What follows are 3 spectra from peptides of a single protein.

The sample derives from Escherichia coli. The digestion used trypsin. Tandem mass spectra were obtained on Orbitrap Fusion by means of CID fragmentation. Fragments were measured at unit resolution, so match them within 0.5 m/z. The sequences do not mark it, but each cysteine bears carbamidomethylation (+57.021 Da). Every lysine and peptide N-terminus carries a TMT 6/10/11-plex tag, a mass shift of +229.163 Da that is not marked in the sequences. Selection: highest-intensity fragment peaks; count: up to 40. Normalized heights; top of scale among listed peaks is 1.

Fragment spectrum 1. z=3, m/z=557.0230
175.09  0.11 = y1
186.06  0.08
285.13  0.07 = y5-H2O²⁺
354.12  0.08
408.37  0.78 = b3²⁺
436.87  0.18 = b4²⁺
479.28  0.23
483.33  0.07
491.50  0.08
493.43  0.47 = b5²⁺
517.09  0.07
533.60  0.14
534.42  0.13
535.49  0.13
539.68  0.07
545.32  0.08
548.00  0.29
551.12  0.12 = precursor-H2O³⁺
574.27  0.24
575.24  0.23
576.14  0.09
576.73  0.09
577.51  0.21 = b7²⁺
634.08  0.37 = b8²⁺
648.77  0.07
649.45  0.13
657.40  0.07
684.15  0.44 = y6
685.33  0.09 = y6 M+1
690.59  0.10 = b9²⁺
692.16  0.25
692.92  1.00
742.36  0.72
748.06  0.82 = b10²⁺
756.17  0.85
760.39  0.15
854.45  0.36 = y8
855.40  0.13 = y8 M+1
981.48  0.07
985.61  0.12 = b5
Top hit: KIDGIPALLDR
Est. probability: 99%
Close rivals: none

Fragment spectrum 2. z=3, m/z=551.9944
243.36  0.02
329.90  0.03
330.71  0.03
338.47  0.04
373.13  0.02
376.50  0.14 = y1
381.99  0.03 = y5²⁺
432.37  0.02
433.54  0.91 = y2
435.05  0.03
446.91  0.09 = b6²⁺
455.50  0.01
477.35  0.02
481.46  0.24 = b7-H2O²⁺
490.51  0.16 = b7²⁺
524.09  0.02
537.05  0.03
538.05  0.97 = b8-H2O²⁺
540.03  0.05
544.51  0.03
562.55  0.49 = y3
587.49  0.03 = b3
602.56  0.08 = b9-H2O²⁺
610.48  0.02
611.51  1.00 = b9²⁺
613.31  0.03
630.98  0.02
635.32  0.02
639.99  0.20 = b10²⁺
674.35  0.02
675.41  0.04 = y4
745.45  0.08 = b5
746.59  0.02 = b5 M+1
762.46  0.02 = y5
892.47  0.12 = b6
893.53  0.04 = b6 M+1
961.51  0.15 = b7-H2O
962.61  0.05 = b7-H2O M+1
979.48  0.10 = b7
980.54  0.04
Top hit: MILSAFSLEGK
Est. probability: 99%
Close rivals: none

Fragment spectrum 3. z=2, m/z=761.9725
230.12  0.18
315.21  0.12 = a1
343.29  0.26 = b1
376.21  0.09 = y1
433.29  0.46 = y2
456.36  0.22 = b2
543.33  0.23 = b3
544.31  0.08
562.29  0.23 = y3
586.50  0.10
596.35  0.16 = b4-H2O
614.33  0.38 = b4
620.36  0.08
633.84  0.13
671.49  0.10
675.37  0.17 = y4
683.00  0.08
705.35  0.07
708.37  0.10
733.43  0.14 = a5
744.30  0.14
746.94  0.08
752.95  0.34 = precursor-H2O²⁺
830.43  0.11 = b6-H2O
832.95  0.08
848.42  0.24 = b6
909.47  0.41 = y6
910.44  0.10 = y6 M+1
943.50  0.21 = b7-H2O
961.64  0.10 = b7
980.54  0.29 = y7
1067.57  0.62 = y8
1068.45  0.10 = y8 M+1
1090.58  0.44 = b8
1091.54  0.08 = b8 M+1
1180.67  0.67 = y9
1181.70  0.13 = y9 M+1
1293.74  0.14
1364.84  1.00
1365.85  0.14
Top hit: ILSAFSLEGK
Est. probability: 99%
Close rivals: none

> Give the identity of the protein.
2-dehydro-3-deoxy-D-gluconate 5-dehydrogenase (kduD, P37769).

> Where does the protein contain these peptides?
MILSAFSLEGK (1-11), ILSAFSLEGK (2-11), KIDGIPALLDR (68-78).

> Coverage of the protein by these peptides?
Covered: 22 of 253 residues = 9%.